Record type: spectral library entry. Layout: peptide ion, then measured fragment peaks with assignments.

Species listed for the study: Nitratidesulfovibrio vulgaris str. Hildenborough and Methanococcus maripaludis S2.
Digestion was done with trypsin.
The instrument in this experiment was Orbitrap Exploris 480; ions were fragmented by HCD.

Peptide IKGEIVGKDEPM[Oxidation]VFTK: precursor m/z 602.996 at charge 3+
110.07/2%,
120.08/4% <imm. F>,
129.10/100% <y1-H2O>,
130.09/5% <y1-NH3>,
136.08/6%,
147.11/9% <y1>,
159.11/2%,
165.05/3%,
175.12/2%,
182.08/12%,
185.17/2%,
186.12/6%,
187.07/4%,
187.11/2%,
189.09/4%,
201.12/2%,
214.12/2%,
223.11/2%,
225.16/2% <b2-NH3>,
242.19/8% <b2>,
248.16/7% <y2>,
260.20/3%,
269.11/13%,
300.16/12% <internal GEI>,
315.17/2% <internal KGE>,
334.14/2%,
343.16/2%,
344.18/2%,
369.70/5% <y6(2+)>,
371.23/2%,
395.23/8% <y3>,
399.23/4% <internal GEIV>,
423.24/3%,
428.25/5% <b4>,
456.24/3%,
460.24/3%,
469.24/3%,
478.76/3%,
494.30/3% <y4>,
503.76/2%,
527.32/3%,
529.26/2%,
535.31/3%,
535.81/4%,
537.27/3%,
541.33/3% <b5>,
543.97/5%,
552.29/2% <y10-CH4SO(2+)>,
555.78/2% <y9(2+)>,
559.30/2%,
559.63/6%,
565.30/24% <y15(3+)>,
573.27/2%,
581.66/5% <prec-CH4SO(3+)>,
584.28/7% <y10(2+)>,
586.28/2%,
593.80/4%,
594.28/12%,
633.82/8% <y11(2+)>,
634.32/5%,
640.40/3% <b6>,
657.34/2% <b12(2+)>,
658.37/3% <y12-CH4SO(2+)>,
660.35/3%,
674.39/7% <y6-CH4SO>,
690.37/6% <y12(2+)>,
695.35/2%,
699.37/3%,
723.34/16%,
738.39/16% <y6>,
742.39/2%,
751.40/22% <y14-CH4SO(2+)>,
754.89/3% <y13(2+)>,
774.40/4% <y14-H2O(2+)>,
783.40/59% <y14(2+)>,
803.43/2% <y7-CH4SO>,
808.43/3%,
815.45/8% <y15-CH4SO(2+)>,
828.42/5%,
836.43/12%,
838.43/2% <y15-H2O(2+)>,
847.45/18% <y15(2+)>,
867.43/5% <y7>,
893.44/2%,
918.46/4% <y8-CH4SO>,
919.47/11%,
920.43/2%,
937.47/5%,
956.51/2%,
982.46/12% <y8>,
988.49/2%,
1006.49/3%,
1019.49/2%,
1024.51/2%,
1103.58/5% <y10-CH4SO>,
1110.55/2% <y9>,
1167.57/13% <y10>,
1171.57/2%,
1202.65/2% <y11-CH4SO>,
1266.64/4% <y11>
Estimated confidence: 99%

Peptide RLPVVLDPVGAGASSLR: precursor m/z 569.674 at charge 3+
101.07/4% <internal GA-CO>,
101.11/2%,
102.06/3%,
104.05/3%,
110.07/5%,
120.08/7%,
127.09/2% <b2-NH3(2+)>,
129.07/3% <internal GA>,
129.10/70%,
136.08/12%,
141.10/7%,
147.11/4%,
157.13/3%,
169.10/14%,
169.13/17% <internal PV-CO>,
174.06/2%,
175.12/10% <y1>,
183.15/2% <internal LP-CO>,
185.09/3% <internal DP-CO>,
186.12/19%,
187.15/3%,
197.13/7% <internal PV>,
197.17/5%,
199.18/4%,
211.15/2% <internal LP>,
213.09/3% <internal DP>,
214.12/6%,
215.14/2%,
219.11/3%,
224.18/4%,
229.12/8% <internal LD>,
242.19/11%,
254.15/6% <internal PVG>,
267.12/4%,
268.17/7%,
288.20/2% <y2>,
295.11/2%,
328.19/5% <internal VLD>,
339.19/3%,
339.74/3% <b6(2+)>,
375.24/3% <y3>,
378.15/3%,
387.27/3%,
396.16/3%,
397.25/3% <b7(2+)>,
445.78/12% <b8(2+)>,
448.78/61%,
457.76/13% <y10(2+)>,
462.27/7% <y4>,
466.32/17% <b4>,
490.30/3%,
493.77/3%,
494.28/4%,
505.32/4%,
516.32/6%,
520.24/3%,
523.82/3% <b10(2+)>,
524.31/2%,
528.75/4%,
533.31/7% <y5>,
537.39/4% <a5>,
537.76/10%,
550.76/3%,
561.34/3%,
565.39/36% <b5>,
590.33/33% <y6>,
601.35/5%,
629.40/14%,
630.41/4%,
632.38/6%,
650.47/4% <a6>,
657.87/2%,
661.36/11% <y7>,
666.88/4%,
678.47/16% <b6>,
695.49/3%,
700.38/2% <y8-H2O>,
703.41/9%,
718.39/99% <y8>,
721.51/3%,
728.47/16%,
741.37/3%,
748.40/6%,
793.50/92% <b7>,
799.51/14%,
816.49/3%,
817.46/13% <y9>,
881.46/2%,
890.55/5% <b8>,
896.56/100%,
914.51/19% <y10>,
930.53/3%,
961.63/2%,
987.56/11%,
989.63/4%,
1009.65/7%,
1029.54/4% <y11>,
1046.64/3% <b10>,
1100.65/4% <b11-NH3>,
1201.70/5%
Estimated confidence: 99%

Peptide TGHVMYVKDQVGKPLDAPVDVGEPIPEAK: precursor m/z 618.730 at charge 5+
101.07/5% <imm. Q>,
102.06/41% <imm. E>,
110.07/20% <imm. H>,
120.08/6%,
129.10/20% <y1-H2O>,
136.08/21% <imm. Y>,
147.11/5% <y1>,
159.08/5% <b2>,
169.13/6%,
170.05/8%,
175.12/12%,
183.15/23%,
187.07/19%,
187.11/5%,
197.13/7%,
211.15/13%,
215.14/22%,
218.15/16% <y2>,
223.16/11%,
227.10/7%,
243.14/27%,
251.15/11%,
296.14/16% <b3>,
298.14/6% <internal PEA>,
300.16/23%,
312.16/27% <internal PVD>,
326.17/7% <internal PLD>,
327.70/35% <y6(2+)>,
343.20/10% <internal VKD>,
371.19/13%,
383.19/6%,
395.21/14% <b4>,
400.22/8%,
404.76/13%,
428.21/8%,
433.27/8%,
444.25/100% <y4>,
488.30/5%,
497.30/8%,
499.30/48%,
526.25/7% <b5>,
557.34/7% <y5>,
561.94/7%,
600.33/7%,
601.31/12%,
605.32/6%,
609.35/9%,
609.85/11%,
610.82/5%,
612.40/16%,
612.66/18%,
612.99/23%,
613.29/7%,
613.65/5%,
624.34/6%,
629.82/6% <b11(2+)>,
646.34/13% <b18(3+)>,
654.39/78% <y6>,
665.02/8%,
667.34/8%,
679.37/8% <b19(3+)>,
689.31/7% <b6>,
693.37/6%,
708.37/8%,
717.71/59% <b20(3+)>,
722.38/5% <b13(2+)>,
736.72/5%,
737.05/11%,
737.39/20%,
737.72/10%,
738.42/5%,
746.86/5%,
758.39/5%,
770.07/8%,
788.38/11% <b7>,
791.39/5%,
803.40/26%,
808.51/44%,
815.41/5%,
822.42/8%,
840.45/14% <y8>,
842.44/7%,
859.95/6%,
865.53/49%,
878.97/5%,
879.46/7%,
884.96/5% <b16(2+)>,
893.48/6%,
906.48/6%,
920.48/17% <b17(2+)>,
924.45/5%,
928.49/5%,
931.49/7%,
931.98/10%,
936.56/7%,
992.54/6%,
993.59/40%,
995.56/8%,
1076.06/18% <b20(2+)>,
1077.04/9%
Estimated confidence: 99%

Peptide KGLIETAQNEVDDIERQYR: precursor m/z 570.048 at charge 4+
101.07/21% <imm. Q>,
102.06/14% <imm. E>,
104.05/13%,
110.07/11%,
120.08/23%,
129.10/28%,
130.07/5%,
136.08/17% <imm. Y>,
143.12/9% <internal GL-CO>,
145.10/5%,
147.11/6%,
157.13/5%,
159.08/4%,
159.09/8%,
169.10/4% <b2-NH3>,
171.11/5% <internal GL>,
173.13/12%,
175.09/5%,
175.12/16% <y1>,
183.15/4%,
185.13/7%,
185.17/8%,
187.11/6%,
199.18/4%,
200.10/6% <internal AQ>,
201.13/7%,
203.09/4%,
213.16/4%,
226.08/6% <internal NE-H2O>,
244.09/6% <internal NE>,
288.20/6%,
299.21/6% <b3>,
311.68/5% <y4(2+)>,
312.69/5% <b6-H2O(2+)>,
348.21/8% <b7-H2O(2+)>,
368.19/4%,
412.29/17% <b4>,
430.28/15%,
432.74/29% <y6(2+)>,
457.29/6%,
478.27/4% <b9(2+)>,
490.25/31% <y7(2+)>,
510.58/4%,
513.59/4%,
516.25/9%,
517.27/6%,
529.33/11%,
531.24/7%,
541.34/19% <b5>,
547.77/65% <y8(2+)>,
552.85/6%,
554.91/5%,
561.28/4%,
580.28/5%,
585.81/4%,
588.38/7%,
597.30/78% <y9(2+)>,
618.82/5%,
624.38/20%,
642.39/27% <b6>,
652.82/9% <y10-H2O(2+)>,
661.82/46% <y10(2+)>,
668.34/5%,
675.37/10%,
676.41/5%,
695.41/8% <b7-H2O>,
701.34/5%,
705.34/10%,
710.33/24% <y11-NH3(2+)>,
710.84/14%,
713.42/29% <b7>,
718.84/100% <y11(2+)>,
724.33/8%,
726.39/5%,
730.44/7%,
734.36/7% <y5-NH3>,
745.39/6%,
754.39/46%,
765.36/6%,
765.85/19%,
766.35/12%,
773.87/6% <y12-H2O(2+)>,
774.36/42% <y12-NH3(2+)>,
780.91/5%,
782.87/18% <y12(2+)>,
788.36/5%,
789.91/24%,
790.45/12%,
796.83/5%,
809.88/5% <y13-NH3(2+)>,
818.41/20%,
825.42/7%,
841.48/16% <b8>,
859.44/5%,
860.44/5%,
896.87/4%,
917.49/4%,
932.39/5%,
955.53/5% <b9>,
1077.50/5% <y8-NH3>
Estimated confidence: 99%